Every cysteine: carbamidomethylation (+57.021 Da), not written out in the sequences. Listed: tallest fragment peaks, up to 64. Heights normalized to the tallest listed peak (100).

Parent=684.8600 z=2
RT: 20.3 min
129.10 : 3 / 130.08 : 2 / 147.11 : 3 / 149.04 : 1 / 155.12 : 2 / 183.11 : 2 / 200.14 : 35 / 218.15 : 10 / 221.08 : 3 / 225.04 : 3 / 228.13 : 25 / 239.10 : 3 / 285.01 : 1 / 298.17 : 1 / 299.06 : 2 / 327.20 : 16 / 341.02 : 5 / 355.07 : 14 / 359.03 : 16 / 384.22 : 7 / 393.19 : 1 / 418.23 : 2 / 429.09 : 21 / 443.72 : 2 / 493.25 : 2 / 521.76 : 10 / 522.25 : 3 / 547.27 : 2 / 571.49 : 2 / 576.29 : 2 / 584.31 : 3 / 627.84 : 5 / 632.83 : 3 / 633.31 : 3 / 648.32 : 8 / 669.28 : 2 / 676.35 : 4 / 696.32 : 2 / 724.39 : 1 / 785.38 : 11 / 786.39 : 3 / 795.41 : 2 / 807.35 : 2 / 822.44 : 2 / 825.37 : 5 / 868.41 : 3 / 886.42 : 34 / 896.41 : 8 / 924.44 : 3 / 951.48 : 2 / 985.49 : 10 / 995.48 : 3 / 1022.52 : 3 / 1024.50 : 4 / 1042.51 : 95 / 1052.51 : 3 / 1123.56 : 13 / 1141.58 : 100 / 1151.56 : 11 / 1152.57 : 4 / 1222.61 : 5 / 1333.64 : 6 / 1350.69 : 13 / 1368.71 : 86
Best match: NLVGVTHTEAEAK [0.99]
PTMs: none
Source protein: Cytochrome c1, heme protein, mitochondrial (Cyt-c1, Q9VRL0)
Protein positions: 115-127
Organism: Drosophila melanogaster
Measured neutral mass: 1367.705 Da
Order not shown by the fragments: none
Labelled peaks:
y1-H2O 129.10
y1-NH3 130.08
y1 147.11
a2 200.14
y2 218.15
b2 228.13
b3 327.20
b4 384.22
y7++ 393.19
y4 418.23
y8++ 443.72
y9++ 493.25
y10++ 521.76
y5 547.27
b11++ 576.29
y12++ 627.84
y6 648.32
precursor-NH3++ 676.35
y7 785.38
b8 822.44
y8-H2O 868.41
y8 886.42
b9 951.48
y9 985.49
b10 1022.52
y10-H2O 1024.50
y10 1042.51
y11-H2O 1123.56
y11 1141.58
b11 1151.56
b12 1222.61
precursor 1368.71

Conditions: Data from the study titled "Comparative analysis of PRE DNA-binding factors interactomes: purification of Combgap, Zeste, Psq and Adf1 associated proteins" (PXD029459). organism=Drosophila melanogaster. Recorded for this sample: strain: S2 cells; material: nuclear extract; extract: immunoprecipitation eluate. Proteins were digested with trypsin. Instrument | Orbitrap Fusion Lumos.